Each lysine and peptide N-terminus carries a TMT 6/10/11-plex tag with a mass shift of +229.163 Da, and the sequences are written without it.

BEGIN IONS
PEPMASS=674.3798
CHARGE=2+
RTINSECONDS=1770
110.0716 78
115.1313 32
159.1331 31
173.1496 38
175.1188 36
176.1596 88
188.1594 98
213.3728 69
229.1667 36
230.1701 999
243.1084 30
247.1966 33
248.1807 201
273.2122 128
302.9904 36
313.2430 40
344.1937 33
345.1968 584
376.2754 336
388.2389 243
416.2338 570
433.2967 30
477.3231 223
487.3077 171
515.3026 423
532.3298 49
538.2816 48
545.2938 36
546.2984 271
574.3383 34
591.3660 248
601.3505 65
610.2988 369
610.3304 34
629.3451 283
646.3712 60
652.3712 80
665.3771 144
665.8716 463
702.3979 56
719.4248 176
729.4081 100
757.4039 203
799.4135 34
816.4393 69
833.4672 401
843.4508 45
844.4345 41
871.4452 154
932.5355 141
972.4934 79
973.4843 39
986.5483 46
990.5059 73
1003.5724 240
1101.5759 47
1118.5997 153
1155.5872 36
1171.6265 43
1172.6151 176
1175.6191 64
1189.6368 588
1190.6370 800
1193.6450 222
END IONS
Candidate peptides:
  DAVNQNTK | 99%
Modifications: only the fixed ones
Elemental formula: C51[13C]8H100N14[15N]2O19
Precursor mass error: -8.1 ppm
Bond coverage: 7 of 7
Protein: Eukaryotic elongation factor 2 kinase (EEF2K, F6T489)
Peak assignments: 376.2754 (y1+) | 477.3231 (y2+) | 591.3660 (y3+) | 719.4248 (y4+) | 833.4672 (y5+) | 932.5355 (y6+) | 1003.5724 (y7+) | 345.1968 (b1+) | 416.2338 (b2+) | 515.3026 (b3+) | 629.3451 (b4+) | 757.4039 (b5+) | 871.4452 (b6+) | 972.4934 (b7+) | 574.3383 (y3-NH3+) | 702.3979 (y4-NH3+) | 816.4393 (y5-NH3+) | 986.5483 (y7-NH3+) | 388.2389 (a2+) | 487.3077 (a3+) | 601.3505 (a4+) | 729.4081 (a5+) | 843.4508 (a6+) | 665.3771 (p-H2O++) | 665.8716 (p-NH3++) | 243.1084 (int NQ) | 230.1701 (cleaved tag)

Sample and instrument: The sample was sourced from Equus caballus. Sample conditions: strain: Warmblood; material: gluteus medius muscle; mixed groups: myofibrillar myopathy and control horses in one TMT10 set; extract: RIPA buffer protein extract, tryptic peptides. The protein sample was treated with trypsin for digestion. The peptides were measured on Q Exactive HF.